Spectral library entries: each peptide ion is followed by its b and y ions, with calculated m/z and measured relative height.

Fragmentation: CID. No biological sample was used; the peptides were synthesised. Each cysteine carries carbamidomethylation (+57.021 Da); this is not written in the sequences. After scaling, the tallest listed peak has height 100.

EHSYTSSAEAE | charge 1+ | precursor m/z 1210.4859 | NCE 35
[
1063.43 100 "b_10",
992.40 88 "b_9",
863.35 28 "b_8",
705.28 9 "b_6",
792.32 8 "b_7",
944.38 8 "y_9",
618.25 7 "b_5",
1081.44 6 "y_10",
694.29 5 "y_7",
857.35 5 "y_8",
593.24 2 "y_6"
]

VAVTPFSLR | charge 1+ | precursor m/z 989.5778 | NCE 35
[
619.36 100 "y_5",
720.40 24 "y_6",
702.38 22 "b_7",
815.47 18 "b_8",
615.35 14 "b_6",
819.47 14 "y_7",
375.24 12 "y_3",
371.23 10 "b_4",
890.51 10 "y_8",
288.20 6 "y_2",
468.28 4 "b_5",
522.30 2 "y_4"
]

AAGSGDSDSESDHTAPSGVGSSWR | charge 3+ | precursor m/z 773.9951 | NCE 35
[
1089.45 100 "y_22++",
1017.43 90 "y_20++",
932.46 76 "y_9",
931.40 45 "y_18++",
988.91 35 "y_19++",
1060.94 29 "y_21++",
466.73 28 "y_9++",
694.76 25 "b_15++",
887.89 23 "y_17++",
592.28 21 "y_5",
830.37 20 "y_16++",
748.27 17 "b_9",
722.33 14 "y_14++",
659.24 8 "b_14++",
743.29 8 "b_16++",
835.41 8 "y_8",
864.85 8 "b_19++",
1003.50 8 "y_10",
786.81 7 "b_17++",
678.82 6 "y_13++",
980.39 6 "b_22++",
1388.52 6 "b_15",
459.18 5 "b_6",
621.30 5 "y_12++",
661.24 5 "b_8",
691.35 5 "y_6",
877.32 4 "b_10",
1104.54 4 "y_11",
287.14 3 "b_4",
448.23 3 "y_3",
535.26 3 "y_4",
893.36 3 "b_20++",
1079.38 3 "b_12",
1124.97 3 "y_23++",
502.25 2 "y_10++",
546.22 2 "b_7",
815.32 2 "b_18++",
344.16 1 "b_5",
552.78 1 "y_11++",
608.72 1 "b_13++",
936.88 1 "b_21++",
964.35 1 "b_11",
1073.43 1 "b_23++",
1317.48 1 "b_14"
]

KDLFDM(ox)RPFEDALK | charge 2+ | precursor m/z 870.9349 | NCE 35
[
749.37 100 "y_12++",
806.89 84 "y_13++",
619.31 61 "b_5",
1122.56 55 "y_9",
797.88 53 "b_13++",
741.34 28 "b_12++",
766.34 22 "b_6",
819.42 20 "y_7",
1410.64 19 "b_11",
331.23 14 "y_3",
705.82 14 "b_11++",
722.37 9 "y_6",
1295.61 9 "b_10",
446.26 8 "y_4",
583.79 7 "b_9++",
922.45 7 "b_7",
488.27 5 "y_8++",
504.28 5 "b_4",
561.78 5 "y_9++",
575.30 5 "y_5",
692.83 5 "y_11++",
510.25 4 "b_8++",
648.31 4 "b_10++",
1237.59 4 "y_10",
1481.67 4 "b_12",
1497.74 4 "y_12",
1594.76 4 "b_13",
461.73 3 "b_7++",
975.53 3 "y_8",
1166.57 3 "b_9"
]

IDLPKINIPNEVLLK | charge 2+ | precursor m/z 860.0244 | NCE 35
[
689.43 100 "y_12++",
745.97 98 "y_13++",
812.49 55 "y_7",
1039.61 45 "y_9",
1152.70 31 "y_10",
907.56 23 "b_8",
680.43 22 "b_6",
925.57 12 "y_8",
640.90 11 "y_11++",
794.48 10 "b_7",
803.48 8 "y_14++",
1377.85 8 "y_12",
567.35 7 "b_5",
673.89 7 "b_12++",
1459.85 6 "b_13",
472.35 5 "y_4",
1118.66 5 "b_10",
1280.79 5 "y_11",
1346.77 5 "b_12",
373.28 4 "y_3",
730.43 4 "b_13++",
1247.70 4 "b_11",
1572.94 4 "b_14",
624.35 3 "b_11++",
342.20 2 "b_3",
454.28 2 "b_8++",
601.39 2 "y_5",
715.43 2 "y_6",
786.97 2 "b_14++",
260.20 1 "y_2",
559.83 1 "b_10++"
]

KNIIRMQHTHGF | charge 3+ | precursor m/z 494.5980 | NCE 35
[
677.35 100 "y_11++",
620.32 26 "y_10++",
630.34 19 "b_10++",
563.78 7 "y_9++",
658.85 7 "b_11++",
223.11 6 "y_2",
360.17 4 "y_3",
511.29 4 "b_8++",
561.81 4 "b_9++",
598.27 3 "y_5",
166.09 2 "y_1",
461.21 2 "y_4",
507.24 2 "y_8++",
429.19 1 "y_7++",
625.41 1 "b_5"
]

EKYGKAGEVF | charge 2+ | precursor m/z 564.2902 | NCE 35
[
870.44 100 "y_8",
707.37 39 "y_7",
499.77 25 "y_9++",
481.75 20 "b_9++",
421.21 13 "b_3",
265.15 11 "y_2",
258.14 7 "b_2",
863.43 7 "b_8",
606.32 6 "b_5",
962.49 6 "b_9",
166.09 5 "y_1",
650.35 5 "y_6",
522.26 4 "y_5",
435.72 2 "y_8++",
451.22 2 "y_4",
478.23 2 "b_4",
677.36 2 "b_6",
339.18 1 "b_6++",
734.38 1 "b_7"
]

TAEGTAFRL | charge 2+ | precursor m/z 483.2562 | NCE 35
[
793.42 100 "y_7",
664.38 79 "y_6",
417.71 63 "b_8++",
506.31 47 "y_4",
435.27 43 "y_3",
173.09 40 "b_2",
397.21 26 "y_7++",
302.13 25 "b_3",
288.20 22 "y_2",
607.36 19 "y_5",
460.20 18 "b_5",
531.24 10 "b_6",
359.16 7 "b_4",
834.41 7 "b_8",
432.73 6 "y_8++",
678.31 4 "b_7",
864.46 2 "y_8",
304.18 1 "y_5++"
]

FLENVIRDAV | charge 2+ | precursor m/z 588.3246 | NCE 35
[
529.79 100 "b_9++",
573.34 37 "y_5",
494.27 35 "b_8++",
460.25 23 "y_4",
915.49 19 "y_8",
603.31 15 "b_5",
872.50 12 "b_7",
786.45 11 "y_7",
1058.56 10 "b_9",
261.16 9 "b_2",
716.40 9 "b_6",
390.20 5 "b_3",
672.40 5 "y_6",
987.53 5 "b_8",
304.15 3 "y_3",
504.25 3 "b_4",
436.75 2 "b_7++",
458.25 2 "y_8++",
189.12 1 "y_2",
514.79 1 "y_9++"
]

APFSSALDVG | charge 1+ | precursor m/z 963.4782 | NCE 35
[
888.45 100 "b_9",
789.38 71 "b_8",
674.35 17 "b_7",
561.29 11 "y_6",
490.23 5 "b_5",
403.22 3 "y_4",
474.26 2 "y_5",
648.32 2 "y_7",
892.44 1 "y_9"
]